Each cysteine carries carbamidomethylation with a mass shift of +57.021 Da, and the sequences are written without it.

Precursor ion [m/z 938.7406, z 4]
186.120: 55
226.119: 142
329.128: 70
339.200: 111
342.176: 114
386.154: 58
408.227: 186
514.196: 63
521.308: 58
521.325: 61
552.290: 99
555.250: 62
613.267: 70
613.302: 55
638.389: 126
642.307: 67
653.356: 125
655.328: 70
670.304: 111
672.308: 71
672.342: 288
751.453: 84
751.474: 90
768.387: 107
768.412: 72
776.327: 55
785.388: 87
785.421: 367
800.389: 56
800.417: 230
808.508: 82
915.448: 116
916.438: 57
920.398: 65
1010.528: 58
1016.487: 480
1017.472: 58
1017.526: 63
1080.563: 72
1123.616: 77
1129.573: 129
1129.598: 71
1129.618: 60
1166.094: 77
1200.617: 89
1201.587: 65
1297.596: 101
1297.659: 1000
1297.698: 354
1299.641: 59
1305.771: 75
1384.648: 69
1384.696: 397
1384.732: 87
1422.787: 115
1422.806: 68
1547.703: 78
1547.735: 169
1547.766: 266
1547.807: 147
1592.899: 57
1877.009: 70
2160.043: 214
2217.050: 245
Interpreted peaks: y11 (1297.659); y8 (1016.487); y12 (1384.696); b8 (785.421); b7 (672.342); y13 (1547.766); y21 (2217.050); y6 (800.417); y20 (2160.043); internal-PQ (226.119); y9 (1129.573); internal-PQISLV (638.389); y5 (653.356); y7 (915.448); b14 (1422.787); b3 (342.176); b8-17 (768.387); y4 (552.290); y10 (1200.617); b11 (1123.616); internal-PCA (329.128); b6-18 (555.250); b10 (1010.528); b16 (1592.899); a2 (186.120)
Peptide matches:
1) NVQSSGVIPQISLVLGPCAGGAVYSPALTDFTFMVR (firm)
Molecular formula: C168H267N43O50S2 | Theoretical neutral mass: 3750.9113 Da | Mass error: +5.8 ppm | Share of listed intensity explained: 60% | Observed mass: 3750.933 Da | Stretches of unproven order: N1-Q3, S4-V7, P9-Q10, S12-V14, P17-V23, F33-R36

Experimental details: The sample analysed here came from Strongyloides stercoralis. Experimental condition: material: infective third-stage larvae (iL3); time: 3 days agar plate culture; extract: RapiGest SF in TEAB lysate, tryptic digest. Proteolysis was carried out with trypsin. These spectra were measured on TripleTOF 5600.